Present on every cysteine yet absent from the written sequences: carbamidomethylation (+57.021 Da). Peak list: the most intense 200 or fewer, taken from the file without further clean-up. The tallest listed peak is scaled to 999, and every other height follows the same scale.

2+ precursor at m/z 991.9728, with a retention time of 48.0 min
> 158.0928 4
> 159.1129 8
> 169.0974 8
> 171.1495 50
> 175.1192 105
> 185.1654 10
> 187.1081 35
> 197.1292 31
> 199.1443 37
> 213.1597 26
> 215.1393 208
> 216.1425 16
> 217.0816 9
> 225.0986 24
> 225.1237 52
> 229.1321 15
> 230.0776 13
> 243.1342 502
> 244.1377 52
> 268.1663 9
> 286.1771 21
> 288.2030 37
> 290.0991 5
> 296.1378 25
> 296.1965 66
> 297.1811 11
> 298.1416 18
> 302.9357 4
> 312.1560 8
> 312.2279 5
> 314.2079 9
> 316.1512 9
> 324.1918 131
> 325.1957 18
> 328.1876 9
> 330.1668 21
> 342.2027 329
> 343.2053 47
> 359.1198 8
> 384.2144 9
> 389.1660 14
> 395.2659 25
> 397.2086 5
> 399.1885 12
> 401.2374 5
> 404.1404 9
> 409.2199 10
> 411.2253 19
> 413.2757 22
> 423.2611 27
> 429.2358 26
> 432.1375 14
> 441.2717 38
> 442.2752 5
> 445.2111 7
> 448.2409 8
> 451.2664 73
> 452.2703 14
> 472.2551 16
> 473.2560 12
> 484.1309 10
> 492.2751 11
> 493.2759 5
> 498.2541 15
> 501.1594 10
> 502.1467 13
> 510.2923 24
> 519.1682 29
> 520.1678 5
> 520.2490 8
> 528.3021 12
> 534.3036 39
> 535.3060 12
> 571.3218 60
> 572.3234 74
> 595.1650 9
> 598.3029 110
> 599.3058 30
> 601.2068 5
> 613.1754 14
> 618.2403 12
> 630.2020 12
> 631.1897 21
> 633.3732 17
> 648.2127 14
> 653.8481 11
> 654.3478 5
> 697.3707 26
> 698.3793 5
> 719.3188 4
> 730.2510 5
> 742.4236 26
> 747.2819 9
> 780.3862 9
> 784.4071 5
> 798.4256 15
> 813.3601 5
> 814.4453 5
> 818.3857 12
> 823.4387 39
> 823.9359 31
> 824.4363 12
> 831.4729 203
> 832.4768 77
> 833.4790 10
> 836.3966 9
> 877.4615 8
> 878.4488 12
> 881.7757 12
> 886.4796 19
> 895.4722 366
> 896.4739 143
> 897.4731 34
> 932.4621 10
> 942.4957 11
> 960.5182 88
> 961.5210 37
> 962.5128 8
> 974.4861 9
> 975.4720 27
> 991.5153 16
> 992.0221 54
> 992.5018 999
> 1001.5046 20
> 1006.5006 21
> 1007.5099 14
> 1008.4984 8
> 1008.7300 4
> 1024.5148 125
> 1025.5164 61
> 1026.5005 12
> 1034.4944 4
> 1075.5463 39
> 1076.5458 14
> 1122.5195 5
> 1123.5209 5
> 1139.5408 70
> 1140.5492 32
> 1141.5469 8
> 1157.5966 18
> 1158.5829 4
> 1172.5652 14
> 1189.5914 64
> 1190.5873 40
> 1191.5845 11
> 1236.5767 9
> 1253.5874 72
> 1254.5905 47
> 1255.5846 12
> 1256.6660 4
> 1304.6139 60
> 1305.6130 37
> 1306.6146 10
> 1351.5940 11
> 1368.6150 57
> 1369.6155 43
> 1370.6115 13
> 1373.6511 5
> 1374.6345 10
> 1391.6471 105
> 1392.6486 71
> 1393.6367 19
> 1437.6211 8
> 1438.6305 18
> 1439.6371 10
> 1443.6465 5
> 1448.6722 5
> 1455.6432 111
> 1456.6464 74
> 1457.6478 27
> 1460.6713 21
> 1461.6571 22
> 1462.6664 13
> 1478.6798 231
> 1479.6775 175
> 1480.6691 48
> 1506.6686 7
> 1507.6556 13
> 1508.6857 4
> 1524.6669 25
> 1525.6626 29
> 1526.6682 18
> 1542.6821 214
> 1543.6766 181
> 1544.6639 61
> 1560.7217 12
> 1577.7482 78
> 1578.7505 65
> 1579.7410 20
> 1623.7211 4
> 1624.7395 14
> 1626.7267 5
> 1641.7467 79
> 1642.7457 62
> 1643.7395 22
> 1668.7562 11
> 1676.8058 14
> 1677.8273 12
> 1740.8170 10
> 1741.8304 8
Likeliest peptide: ELVVSSDNDEPTVM(+15.99)YLR, 0.99
PTMs: oxidation on M14
Precursor error: +0.4 ppm
Share of listed intensity explained: 71%
Cleavages seen: 15 of 16
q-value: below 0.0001
Source protein: DNA-directed RNA polymerase subunit alpha (rpoA, Q0RRP3)
Protein's organism: Frankia alni
Observed mass: 1981.931 Da
Order not shown by the fragments: E1-L2
Peak identities: y1-NH3 at 158.0928 | int. VS-CO at 159.1129 | int. VS-H2O at 169.0974 | int. VV-CO at 171.1495 | y1 at 175.1192 | int. LV-CO at 185.1654 | int. VS at 187.1081 | int. VV at 199.1443 | int. LV at 213.1597 | a2 at 215.1393 | a2 13C at 216.1425 | b2-H2O at 225.1237 | int. DN at 230.0776 | b2 at 243.1342 | b2 13C at 244.1377 | int. VVS-H2O at 268.1663 | int. VVS at 286.1771 | y2 at 288.2030 | int. SSD at 290.0991 | int. LVV at 312.2279 | a3 at 314.2079 | b3-H2O at 324.1918 | b3-H2O 13C at 325.1957 | b3 at 342.2027 | b3 13C at 343.2053 | int. NDE at 359.1198 | int. VSSD at 389.1660 | int. SSDN at 404.1404 | a4 at 413.2757 | b4-H2O at 423.2611 | int. SDND at 432.1375 | b4 at 441.2717 | b4 13C at 442.2752 | int. PTVM(+15.99) at 445.2111 | y3 at 451.2664 | y3 13C at 452.2703 | b5-H2O at 510.2923 | b5 at 528.3021 | y4-CH4SO at 534.3036 | y4-CH4SO 13C at 535.3060 | y4 at 598.3029 | y4 13C at 599.3058 | y5-CH4SO at 633.3732 | y5 at 697.3707 | y5 13C at 698.3793 | y12-H2O(2+) at 719.3188 | y6 at 798.4256 | y7-CH4SO at 831.4729 | y7-CH4SO 13C at 832.4768 | y7-CH4SO 13C2 at 833.4790 | y7-H2O at 877.4615 | y7-NH3 at 878.4488 | y7 at 895.4722 | y7 13C at 896.4739 | y7 13C2 at 897.4731 | y8-CH4SO at 960.5182 | y8-CH4SO 13C at 961.5210 | y8-H2O at 1006.5006 | y8-H2O 13C at 1007.5099 | y8 at 1024.5148 | y8 13C at 1025.5164 | y9-CH4SO at 1075.5463 | y9-CH4SO 13C at 1076.5458 | y9-NH3 at 1122.5195 | y9-NH3 13C at 1123.5209 | y9 at 1139.5408 | y9 13C at 1140.5492 | y9 13C2 at 1141.5469 | y10-CH4SO at 1189.5914 | y10-CH4SO 13C at 1190.5873 | y10-CH4SO 13C2 at 1191.5845 | y10 at 1253.5874 | y10 13C at 1254.5905 | y10 13C2 at 1255.5846 | y11-CH4SO at 1304.6139 | y11-CH4SO 13C at 1305.6130 | y11-CH4SO 13C2 at 1306.6146 | y11-NH3 at 1351.5940 | y11 at 1368.6150 | y11 13C at 1369.6155 | y11 13C2 at 1370.6115 | y12-CH4SO at 1391.6471 | y12-CH4SO 13C at 1392.6486 | y12-H2O at 1437.6211 | y12-NH3 at 1438.6305 | y12-NH3 13C at 1439.6371 | y12 at 1455.6432 | y12 13C at 1456.6464 | y12 13C2 at 1457.6478 | y13-CH4SO at 1478.6798 | y13-CH4SO 13C at 1479.6775 | y13-CH4SO 13C2 at 1480.6691 | y13-H2O at 1524.6669 | y13-NH3 at 1525.6626 | y13-NH3 13C at 1526.6682 | y13 at 1542.6821 | y13 13C at 1543.6766 | y14-CH4SO at 1577.7482 | y14-CH4SO 13C at 1578.7505 | y14-CH4SO 13C2 at 1579.7410 | y14-H2O at 1623.7211 | y14 at 1641.7467 | y14 13C at 1642.7457 | y14 13C2 at 1643.7395 | y15-CH4SO at 1676.8058 | y15 at 1740.8170 | y15 13C at 1741.8304

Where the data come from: The origin of the sample is Frankia alni ACN14a. Sample conditions: strain: ACN14a. Protease for the digest: trypsin. Data acquired on Q Exactive.